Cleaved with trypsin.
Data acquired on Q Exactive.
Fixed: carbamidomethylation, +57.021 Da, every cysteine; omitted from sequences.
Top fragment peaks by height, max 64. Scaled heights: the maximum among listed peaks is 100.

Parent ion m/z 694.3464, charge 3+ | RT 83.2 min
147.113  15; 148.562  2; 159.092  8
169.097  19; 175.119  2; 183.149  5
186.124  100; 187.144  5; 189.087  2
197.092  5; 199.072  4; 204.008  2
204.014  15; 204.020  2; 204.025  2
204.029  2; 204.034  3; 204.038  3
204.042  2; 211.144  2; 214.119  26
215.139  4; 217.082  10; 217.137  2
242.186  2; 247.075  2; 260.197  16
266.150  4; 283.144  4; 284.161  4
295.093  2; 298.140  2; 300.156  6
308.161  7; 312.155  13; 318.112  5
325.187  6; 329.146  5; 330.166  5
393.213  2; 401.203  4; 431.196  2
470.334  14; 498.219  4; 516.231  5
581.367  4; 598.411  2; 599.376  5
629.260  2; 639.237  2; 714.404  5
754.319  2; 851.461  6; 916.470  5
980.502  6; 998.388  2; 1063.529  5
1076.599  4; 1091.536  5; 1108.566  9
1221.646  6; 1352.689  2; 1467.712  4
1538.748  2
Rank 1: NVDTLADMIQEHDEPILK (prob. 99%)
PTMs: none | Formula: C89H145N23O32S | Calculated mass: 2080.0147 Da | Precursor error: +1.3 ppm
Fragment matches: 147.113 -> y1, 260.197 -> y2, 187.144 -> y3++, 470.334 -> y4, 599.376 -> y5, 714.404 -> y6, 851.461 -> y7, 980.502 -> y8, 1108.566 -> y9, 1221.646 -> y10, 1352.689 -> y11, 1467.712 -> y12, 1538.748 -> y13, 214.119 -> b2, 329.146 -> b3, 242.186 -> y2-H2O, 581.367 -> y5-H2O, 1091.536 -> y9-NH3, 197.092 -> b2-NH3, 186.124 -> a2, 183.149 -> int(PI-CO), 189.087 -> int(DT-CO), 199.072 -> int(DT-H2O), 211.144 -> int(PI), 215.139 -> int(TL), 217.082 -> int(DT), 247.075 -> int(DM), 300.156 -> int(LAD), 312.155 -> int(DTL-H2O), 318.112 -> int(ADM), 330.166 -> int(DTL), 401.203 -> int(DTLA), 431.196 -> int(LADM)